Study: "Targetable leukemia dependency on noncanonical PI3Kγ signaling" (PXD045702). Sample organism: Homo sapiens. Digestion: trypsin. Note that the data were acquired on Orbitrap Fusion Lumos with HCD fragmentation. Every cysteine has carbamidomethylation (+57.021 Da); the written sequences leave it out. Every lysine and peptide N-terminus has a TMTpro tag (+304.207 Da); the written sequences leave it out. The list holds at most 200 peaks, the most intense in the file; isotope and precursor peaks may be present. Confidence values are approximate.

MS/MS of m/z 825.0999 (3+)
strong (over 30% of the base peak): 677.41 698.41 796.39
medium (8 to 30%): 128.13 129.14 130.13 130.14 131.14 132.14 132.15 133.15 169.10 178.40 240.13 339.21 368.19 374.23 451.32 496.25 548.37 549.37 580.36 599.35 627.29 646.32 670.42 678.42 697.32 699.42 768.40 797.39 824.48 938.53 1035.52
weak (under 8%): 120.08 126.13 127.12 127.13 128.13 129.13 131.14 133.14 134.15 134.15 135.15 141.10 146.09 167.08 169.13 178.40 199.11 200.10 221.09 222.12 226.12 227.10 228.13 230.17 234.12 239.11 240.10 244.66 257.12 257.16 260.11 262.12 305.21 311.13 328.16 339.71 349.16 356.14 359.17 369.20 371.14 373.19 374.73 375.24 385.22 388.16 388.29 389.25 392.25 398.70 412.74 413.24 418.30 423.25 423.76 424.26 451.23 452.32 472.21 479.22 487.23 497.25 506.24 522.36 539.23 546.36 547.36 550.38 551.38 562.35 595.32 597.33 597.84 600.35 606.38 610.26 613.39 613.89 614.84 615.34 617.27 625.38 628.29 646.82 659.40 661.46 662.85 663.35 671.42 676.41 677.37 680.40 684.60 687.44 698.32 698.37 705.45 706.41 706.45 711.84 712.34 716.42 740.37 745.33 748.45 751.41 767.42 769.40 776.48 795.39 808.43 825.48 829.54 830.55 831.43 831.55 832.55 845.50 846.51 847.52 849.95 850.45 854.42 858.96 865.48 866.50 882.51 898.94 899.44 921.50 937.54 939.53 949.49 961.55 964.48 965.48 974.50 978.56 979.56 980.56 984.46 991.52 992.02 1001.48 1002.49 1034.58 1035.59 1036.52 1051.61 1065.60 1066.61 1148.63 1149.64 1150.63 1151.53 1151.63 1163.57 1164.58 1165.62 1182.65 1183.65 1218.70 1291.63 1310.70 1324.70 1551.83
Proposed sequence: S(ph)PQVPAAQQMLNFPEK
Match confidence: 99%
Chemical formula: C95[13C]14H176N23[15N]4O33PS; Monoisotopic mass: 2472.2733 Da; Intensity explained: 68%; Protein: SWI/SNF complex subunit SMARCC1 (SMARCC1, Q92922); Location: 573-588; Taxon: Homo sapiens; Residues whose order the peaks leave open: P2-Q3, P5-A6
Annotated peaks: 451.32 (y1) | 580.36 (y2) | 677.41 (y3) | 339.21 (y3 2+) | 412.74 (y4 2+) | 938.53 (y5) | 1051.61 (y6) | 1182.65 (y7) | 1310.70 (y8) | 472.21 (b1) | 697.32 (b3) | 796.39 (b4) | 964.48 (b6) | 1035.52 (b7) | 1163.57 (b8) | 1291.63 (b9) | 562.35 (y2-H2O) | 659.40 (y3-H2O) | 921.50 (y5-NH3) | 1034.58 (y6-NH3) | 1165.62 (y7-NH3) | 599.35 (b3-H3PO4) | 698.41 (b4-H3PO4) | 866.50 (b6-H3PO4) | 937.54 (b7-H3PO4) | 1065.60 (b8-H3PO4) | 1324.70 (b10-H3PO4) | 1551.83 (b12-H3PO4) | 768.40 (a4) | 141.10 (internal PA-CO) | 169.10 (internal PA) | 199.11 (internal PE-CO) | 200.10 (internal AQ) | 226.12 (internal PQ) | 227.10 (internal PE) | 228.13 (internal QV) | 234.12 (internal NF-CO) | 240.13 (internal PAA) | 257.12 (internal QQ) | 260.11 (internal QM) | 262.12 (internal NF) | 328.16 (internal AQQ) | 359.17 (internal MLN) | 368.19 (internal PAAQ) | 373.19 (internal QML) | 388.16 (internal QQM) | 487.23 (internal QMLN) | 496.25 (internal PAAQQ) | 506.24 (internal MLNF) | 627.29 (internal PAAQQM) | 120.08 (imm. F) | 305.21 (tag ion) | 126.13 (reporter) | 127.12 (reporter) | 127.13 (reporter) | 128.13 (reporter) | 128.13 (reporter) | 129.13 (reporter) | 129.14 (reporter) | 130.13 (reporter) | 130.14 (reporter) | 131.14 (reporter) | 131.14 (reporter) | 132.14 (reporter) | 132.15 (reporter) | 133.14 (reporter) | 133.15 (reporter) | 134.15 (reporter) | 134.15 (reporter) | 135.15 (reporter) | 339.71 (y3 2+ 13C) | 369.20 (internal PAAQ 13C) | 452.32 (y1 13C) | 497.25 (internal PAAQQ 13C) | 600.35 (b3-H3PO4 13C) | 628.29 (internal PAAQQM 13C) | 678.42 (y3 13C) | 698.32 (b3 13C) | 699.42 (b4-H3PO4 13C) | 769.40 (a4 13C) | 797.39 (b4 13C) | 939.53 (y5 13C) | 965.48 (b6 13C) | 1035.59 (y6-NH3 13C) | 1036.52 (b7 13C) | 1066.61 (b8-H3PO4 13C) | 1164.58 (b8 13C) | 1183.65 (y7 13C)